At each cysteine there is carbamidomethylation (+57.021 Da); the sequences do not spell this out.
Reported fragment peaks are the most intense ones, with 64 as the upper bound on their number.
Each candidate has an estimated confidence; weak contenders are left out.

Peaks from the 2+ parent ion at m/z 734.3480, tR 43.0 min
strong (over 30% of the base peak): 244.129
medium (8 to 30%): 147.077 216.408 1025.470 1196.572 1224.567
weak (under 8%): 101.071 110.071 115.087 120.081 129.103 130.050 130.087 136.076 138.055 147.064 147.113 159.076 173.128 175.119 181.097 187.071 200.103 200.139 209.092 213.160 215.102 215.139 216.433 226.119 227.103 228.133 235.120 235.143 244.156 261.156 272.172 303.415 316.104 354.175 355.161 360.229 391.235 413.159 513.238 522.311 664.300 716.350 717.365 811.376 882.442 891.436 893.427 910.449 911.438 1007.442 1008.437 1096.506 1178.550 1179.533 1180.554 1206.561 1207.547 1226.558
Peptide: QRESYFVDAQPQ - 0.99
Error: +1.7 ppm
Explained intensity: 74%
Bond coverage: 7 of 11
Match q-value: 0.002
Precursor neutral mass: 1466.681 Da
Peptide ends: one end was not made by the enzyme
Peak assignments: 147.077 = y1, 244.129 = y2, 664.300 = b5, 811.376 = b6, 910.449 = b7, 1025.470 = b8, 513.238 = b8++, 1096.506 = b9, 1224.567 = b10, 130.050 = y1-NH3, 226.119 = y2-H2O, 227.103 = y2-NH3, 354.175 = y3-H2O, 355.161 = y3-NH3, 1008.437 = b8-NH3, 1206.561 = b10-H2O, 1207.547 = b10-NH3, 101.071 = a1, 882.442 = a7, 1196.572 = a10, 159.076 = int. DA-CO, 187.071 = int. DA, 200.103 = int. AQ, 215.102 = int. VD, 120.081 = imm. F, 136.076 = imm. Y

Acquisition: The enzyme used for digestion was trypsin. Precursor fragmentation: HCD.